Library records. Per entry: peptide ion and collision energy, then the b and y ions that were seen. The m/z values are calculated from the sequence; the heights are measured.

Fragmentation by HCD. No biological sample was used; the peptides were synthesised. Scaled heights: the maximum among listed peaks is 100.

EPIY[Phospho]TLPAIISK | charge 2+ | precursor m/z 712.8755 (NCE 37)
147.113	17	y1
227.103	5	b2
234.145	60	y2
340.187	2	b3
347.229	45	y3
460.313	17	y4
531.350	7	y5
583.216	2	b4
599.828	3	y10 2+
628.403	100	y6
648.354	9	y11 2+
684.264	3	b5
741.487	17	y7
797.348	8	b6
842.535	28	y8
894.401	1	b7
965.438	5	b8
1078.522	2	b9
1085.564	20	y9
1198.648	5	y10

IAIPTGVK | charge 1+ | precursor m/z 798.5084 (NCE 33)
147.113	3	y1
185.128	7	b2
246.181	1	y2
298.213	3	b3
303.203	11	y3
404.250	4	y4
501.303	100	y5
553.334	2	b6
614.387	9	y6
652.403	4	b7
685.424	2	y7

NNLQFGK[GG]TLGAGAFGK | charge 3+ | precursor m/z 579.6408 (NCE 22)
147.113	2	y1
204.134	5	y2
229.093	29	b2
304.164	1	y7 2+
342.177	20	b3
351.203	4	y3
360.706	5	y8 2+
411.229	5	y9 2+
422.240	2	y4
458.735	3	b7 2+
470.236	12	b4
479.261	15	y5
509.259	5	b8 2+
532.298	5	y10 2+
550.298	13	y6
560.809	16	y11 2+
565.801	8	b9 2+
594.312	2	b10 2+
607.320	100	y7
617.304	9	b5
629.831	2	b11 2+
634.343	30	y12 2+
674.326	3	b6
698.373	28	y13 2+
720.404	21	y8
754.915	46	y14 2+
811.936	6	y15 2+
821.452	16	y9
916.464	3	b7
1017.511	3	b8
1120.611	2	y11

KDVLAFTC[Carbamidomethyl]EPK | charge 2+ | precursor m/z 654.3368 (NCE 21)
147.113	4	y1
244.129	30	b2
244.166	96	y2
343.198	35	b3
373.208	4	y3
456.282	53	b4
527.319	47	b5
532.758	4	b9 2+
533.239	10	y4
634.286	28	y5
674.387	23	b6
775.435	6	b7
781.355	70	y6
852.392	89	y7
935.466	4	b8
965.476	56	y8
1064.508	100	b9
1179.571	89	y10

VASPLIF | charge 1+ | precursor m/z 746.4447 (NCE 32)
171.113	19	b2
258.145	37	b3
279.170	78	y2
355.198	23	b4
468.282	100	b5
489.307	96	y4
576.339	15	y5
581.366	31	b6

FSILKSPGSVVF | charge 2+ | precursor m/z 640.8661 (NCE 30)
166.086	45	y1
235.108	20	b2
265.155	56	y2
348.192	11	b3
459.258	9	b9 2+
461.276	9	b4
508.792	12	b10 2+
589.371	5	b5
605.329	12	y6
676.403	12	b6
692.361	6	y7
820.456	14	y8
917.509	40	b9
933.540	16	y9
1016.578	100	b10
1046.625	8	y10
1115.646	10	b11
1133.656	3	y11

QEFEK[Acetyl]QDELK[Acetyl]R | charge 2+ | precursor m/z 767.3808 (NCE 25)
175.119	47	y1
258.108	29	b2
345.224	27	y2
405.177	11	b3
458.309	22	y3
500.775	12	y7 2+
534.219	10	b4
587.351	37	y4
638.830	42	y9 2+
702.378	74	y5
704.325	13	b5
830.437	100	y6
1000.542	61	y7
1129.585	44	y8
1276.653	65	y9